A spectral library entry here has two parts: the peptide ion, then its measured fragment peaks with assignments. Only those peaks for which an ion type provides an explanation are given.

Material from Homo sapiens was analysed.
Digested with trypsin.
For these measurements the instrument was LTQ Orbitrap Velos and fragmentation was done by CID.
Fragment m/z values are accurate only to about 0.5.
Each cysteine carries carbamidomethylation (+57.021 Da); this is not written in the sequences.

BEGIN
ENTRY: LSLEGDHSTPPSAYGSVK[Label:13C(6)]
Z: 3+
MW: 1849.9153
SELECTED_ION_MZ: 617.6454
No.;MZ;Rel. Int.;annotation
1;456.54;100;y9(2+)
2;769.73;10;y15(2+)
3;814.62;13;y8
4;815.71;4;y8+i
5;826.25;36;y16(2+)
6;869.78;12;y17(2+)
7;911.63;9;y9
8;912.65;3;y9+i
9;940.56;35;b9
10;941.59;16;b9+i
END
How sure: 99%

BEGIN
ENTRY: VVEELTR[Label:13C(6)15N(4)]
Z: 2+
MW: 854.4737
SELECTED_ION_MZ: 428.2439
No.;MZ;Rel. Int.;annotation
1;171.24;16;a2
2;185.22;16;y1
3;199.20;24;b2
4;286.35;6;y2
5;528.42;13;y4
6;570.44;5;b5
7;639.43;7;y5-18
8;657.46;100;y5
9;671.45;22;b6
END
How sure: 99%

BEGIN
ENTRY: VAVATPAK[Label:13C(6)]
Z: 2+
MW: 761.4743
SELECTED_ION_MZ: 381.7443
No.;MZ;Rel. Int.;annotation
1;143.37;12;a2
2;171.33;35;b2
3;270.47;11;b3
4;297.08;16;y6(2+)
5;422.50;10;y4
6;493.47;32;y5
7;494.46;6;y5+i
8;574.52;2;y6-18
9;592.51;100;y6
10;593.47;24;y6+i
11;663.53;11;y7
12;664.51;4;y7+i
END
How sure: 90%

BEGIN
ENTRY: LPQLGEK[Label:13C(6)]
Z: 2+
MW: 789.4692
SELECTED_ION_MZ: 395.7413
No.;MZ;Rel. Int.;annotation
1;153.27;3;y1
2;339.28;32;y3 or b3
3;386.50;100;prec-18(2+)
4;563.40;4;y5-17
5;580.41;6;y5
6;660.51;19;y6-17
7;661.48;7;y6-17+i
8;677.49;10;y6
END
How sure: 95%

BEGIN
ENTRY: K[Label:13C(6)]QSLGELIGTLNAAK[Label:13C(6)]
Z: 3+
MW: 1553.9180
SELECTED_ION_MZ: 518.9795
No.;MZ;Rel. Int.;annotation
1;331.93;13;y7-18(2+)
2;340.94;7;y7(2+)
3;381.89;31;b7(2+)
4;388.53;29;y8-18(2+)
5;397.49;13;y8(2+)
6;409.40;7;y4
7;438.46;100;b8(2+)
8;466.91;21;b9(2+)
9;574.11;10;b11(2+)
10;623.52;13;y6
11;649.50;14;b6
12;666.64;5;b13(2+)
13;680.53;61;y7
14;681.57;12;y7+i
15;702.15;16;b14(2+) or y14-18(2+)
16;762.57;45;b7
17;763.57;9;b7+i
18;793.66;5;y8
19;875.64;8;b8
END
How sure: 99%

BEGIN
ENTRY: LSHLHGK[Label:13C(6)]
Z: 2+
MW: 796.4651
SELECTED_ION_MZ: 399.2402
No.;MZ;Rel. Int.;annotation
1;299.38;29;y5(2+)
2;320.23;2;b3-18
3;390.45;100;prec-18(2+)
4;451.36;3;b4
5;460.37;4;y4
6;588.46;3;b5
END
How sure: 98%